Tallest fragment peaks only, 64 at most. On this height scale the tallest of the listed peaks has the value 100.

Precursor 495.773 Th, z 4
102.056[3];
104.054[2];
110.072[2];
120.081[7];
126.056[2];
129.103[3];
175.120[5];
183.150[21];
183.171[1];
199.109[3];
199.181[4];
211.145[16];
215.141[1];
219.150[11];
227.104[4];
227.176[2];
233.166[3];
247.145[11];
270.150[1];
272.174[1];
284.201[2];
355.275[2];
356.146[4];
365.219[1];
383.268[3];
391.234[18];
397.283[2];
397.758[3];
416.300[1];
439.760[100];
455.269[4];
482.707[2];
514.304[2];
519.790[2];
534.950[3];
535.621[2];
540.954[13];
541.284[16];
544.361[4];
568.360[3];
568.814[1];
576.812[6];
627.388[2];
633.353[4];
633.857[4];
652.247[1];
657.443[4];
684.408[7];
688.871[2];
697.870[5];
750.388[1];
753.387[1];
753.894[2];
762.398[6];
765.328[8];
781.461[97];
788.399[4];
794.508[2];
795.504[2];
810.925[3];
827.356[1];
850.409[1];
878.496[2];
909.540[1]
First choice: VFIPEELNEDHLQLKR (prob. 0.99)
Monoisotopic mass: 1979.0476 Da | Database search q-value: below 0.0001 | Source protein: Acyl-CoA dehydrogenase member 9, mitochondrial (DEACI_1578, A0A8S0VX65) | Position in protein: 24-39 | Taxon: Acididesulfobacillus acetoxydans | Measured neutral mass: 1979.063 Da | Order taken from the database: V1-F2, L14-K15
Peak annotations: 541.284 is y13+++ isotope | 540.954 is y13+++ | 247.145 is b2 | 219.150 is a2 | 120.081 is immonium F | 576.812 is y9++ | 762.398 is y12++ | 175.120 is y1 | 697.870 is y11++ | 544.361 is y4 | 455.269 is y7++ | 657.443 is y5 | 633.857 is y10++ isotope | 633.353 is y10++ | 356.146 is internal PEE | 102.056 is immonium E | 810.925 is y13++ | 397.758 is y6++ | 110.072 is immonium H | 688.871 is y11-H2O++ | 519.790 is y8++ | 794.508 is y6 | 909.540 is y7 | 416.300 is y3 | 753.387 is y12-H2O++
Probably co-isolated: LPPGLELPR/2 at m/z 496.30, with 211.145 is b2 | 272.174 is y2 | 365.219 is b4 | 514.304 is y4 | 627.388 is y5 | 684.408 is y6 | 781.461 is y7

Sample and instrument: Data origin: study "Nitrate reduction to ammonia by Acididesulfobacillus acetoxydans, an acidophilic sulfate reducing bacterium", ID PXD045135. The origin of the sample is Acididesulfobacillus acetoxydans. The sample: strain: DSM 29876; material: cells; medium: anoxic basal medium with glycerol and yeast extract; time: mid-exponential phase; treatment: nitrate as electron acceptor (20 mM nitrate). Digest: trypsin. These are HCD spectra acquired on Orbitrap Exploris 480.